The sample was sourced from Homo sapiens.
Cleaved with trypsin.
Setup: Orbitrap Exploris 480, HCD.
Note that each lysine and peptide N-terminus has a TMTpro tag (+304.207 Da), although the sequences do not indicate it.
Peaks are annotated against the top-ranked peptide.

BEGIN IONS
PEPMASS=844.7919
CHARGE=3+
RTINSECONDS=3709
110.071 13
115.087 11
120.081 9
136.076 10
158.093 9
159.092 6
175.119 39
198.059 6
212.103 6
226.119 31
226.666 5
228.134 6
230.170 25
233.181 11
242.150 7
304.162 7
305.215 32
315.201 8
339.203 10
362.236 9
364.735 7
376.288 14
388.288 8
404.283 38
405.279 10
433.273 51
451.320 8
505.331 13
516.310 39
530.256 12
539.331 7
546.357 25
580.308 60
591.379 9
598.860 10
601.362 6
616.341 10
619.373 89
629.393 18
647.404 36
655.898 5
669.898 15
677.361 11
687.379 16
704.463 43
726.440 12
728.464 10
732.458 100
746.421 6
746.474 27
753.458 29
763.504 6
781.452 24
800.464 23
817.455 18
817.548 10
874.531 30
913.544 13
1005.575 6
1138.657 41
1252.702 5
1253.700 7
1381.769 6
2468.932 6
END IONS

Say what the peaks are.
y1 (175.12) | y2 (304.16) | y5 (616.34) | y6 (687.38) | y7 (800.46) | y8 (913.54) | y10 (1138.66) | y11 (1252.70) | b1 (433.27) | b2 (546.36) | b3 (647.40) | b4 (746.47) | b5 (874.53) | b6 (1005.58) | y1-NH3 (158.09) | b3-H2O (629.39) | b4-H2O (728.46) | a1 (405.28) | int(PQI) (339.20) | whole tag (305.22) | y11 iso1 (1253.70)

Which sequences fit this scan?
1. QLTVQMM[Oxidation]QNPQILAALQER 0.90
2. QLTVQM[Oxidation]MQNPQILAALQER 0.10
The peaks do not settle the modification site.

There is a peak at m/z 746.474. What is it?
The ion at m/z 746.474 is b4, corresponding to the first 4 residues (QLTV), charge 1+.

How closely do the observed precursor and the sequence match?
We calculate m/z 844.7914, so the error is +0.6 ppm.

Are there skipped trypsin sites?
Missed sites: 0.